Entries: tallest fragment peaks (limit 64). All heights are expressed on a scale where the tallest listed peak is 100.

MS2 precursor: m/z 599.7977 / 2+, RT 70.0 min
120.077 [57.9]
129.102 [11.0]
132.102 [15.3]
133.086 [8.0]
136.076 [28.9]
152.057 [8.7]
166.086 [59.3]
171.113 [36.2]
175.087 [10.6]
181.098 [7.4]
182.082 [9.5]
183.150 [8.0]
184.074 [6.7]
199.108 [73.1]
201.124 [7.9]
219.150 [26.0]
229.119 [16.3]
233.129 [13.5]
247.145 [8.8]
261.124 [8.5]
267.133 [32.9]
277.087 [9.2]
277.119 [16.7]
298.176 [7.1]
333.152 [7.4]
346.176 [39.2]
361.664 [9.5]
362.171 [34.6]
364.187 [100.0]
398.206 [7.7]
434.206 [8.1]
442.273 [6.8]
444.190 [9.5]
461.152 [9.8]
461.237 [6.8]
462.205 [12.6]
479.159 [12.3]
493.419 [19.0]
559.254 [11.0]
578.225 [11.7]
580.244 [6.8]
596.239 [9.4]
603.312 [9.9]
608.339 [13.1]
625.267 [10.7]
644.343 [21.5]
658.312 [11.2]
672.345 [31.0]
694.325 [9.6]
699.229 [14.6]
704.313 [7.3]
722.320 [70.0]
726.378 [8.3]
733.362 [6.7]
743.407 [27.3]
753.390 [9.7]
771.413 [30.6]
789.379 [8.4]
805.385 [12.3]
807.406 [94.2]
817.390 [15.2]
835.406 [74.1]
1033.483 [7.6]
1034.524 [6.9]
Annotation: 166.086 y1, 267.133 y2, 364.187 y3, 261.124 b2, 461.237 b4, 722.320 b7, 835.406 b8, 346.176 y3-H2O, 704.313 b7-H2O, 817.390 b8-H2O, 233.129 a2, 694.325 a7, 807.406 a8, 298.176 internal PLS, 559.254 internal PLSGM(+15.99)G, 136.076 immonium Y
Call: YPLSGM(+15.99)GLPTF - 99%
Modified residues: oxidation on M6 | Elemental formula: C56H83N11O16S | Calculated monoisotopic mass: 1197.5740 Da | Precursor mass error: +5.7 ppm | Explained intensity: 44% | Backbone bonds with an ion: 6 of 10 | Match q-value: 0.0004 | From protein: Alkyldihydroxyacetonephosphate synthase, peroxisomal (AGPS, O00116) | Protein positions: 118-128 | Protein's organism: Homo sapiens | Residues whose order the peaks leave open: Y1-P2, L3-S4, G5-G7

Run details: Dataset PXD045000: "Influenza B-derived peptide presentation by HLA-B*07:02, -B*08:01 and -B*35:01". Species of origin: Homo sapiens. The sample: strain: C1R.B*35:01; material: B-lymphoblastoid cells; genotype: transfected with HLA-B*35:01; treatment: uninfected; extract: HLA class I peptides immunopurified with W6/32 antibody; fraction: pool 9. Digestion: none; peptides measured without protease treatment. The measurements were made on Q Exactive.